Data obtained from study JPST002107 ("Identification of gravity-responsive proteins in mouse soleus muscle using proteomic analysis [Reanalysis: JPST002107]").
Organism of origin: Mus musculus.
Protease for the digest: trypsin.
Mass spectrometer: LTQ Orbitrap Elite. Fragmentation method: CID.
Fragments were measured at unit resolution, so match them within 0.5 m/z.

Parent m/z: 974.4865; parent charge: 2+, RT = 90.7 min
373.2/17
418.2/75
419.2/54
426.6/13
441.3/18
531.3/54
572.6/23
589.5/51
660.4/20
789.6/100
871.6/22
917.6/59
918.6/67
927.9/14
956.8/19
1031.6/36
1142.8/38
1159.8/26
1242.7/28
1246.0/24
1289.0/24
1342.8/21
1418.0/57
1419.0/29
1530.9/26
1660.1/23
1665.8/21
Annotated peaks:
b3	418.2
b4	531.3
y5-NH3	572.6
y5	589.5
b5	660.4
y7 or b6	789.6
y8	917.6
b7	918.6
b8	1031.6
y10-NH3 or b9-NH3	1142.8
y10	1159.8
b10-H2O	1242.7
y11	1289.0
b11-NH3	1342.8
y12	1418.0
y12 13C	1419.0
y13	1530.9
y14	1660.1
Potential peptides:
* (+57.02)-C(+57.02)AELEEELKTVTNNLK | 75%
Neutral mass: 1946.958 Da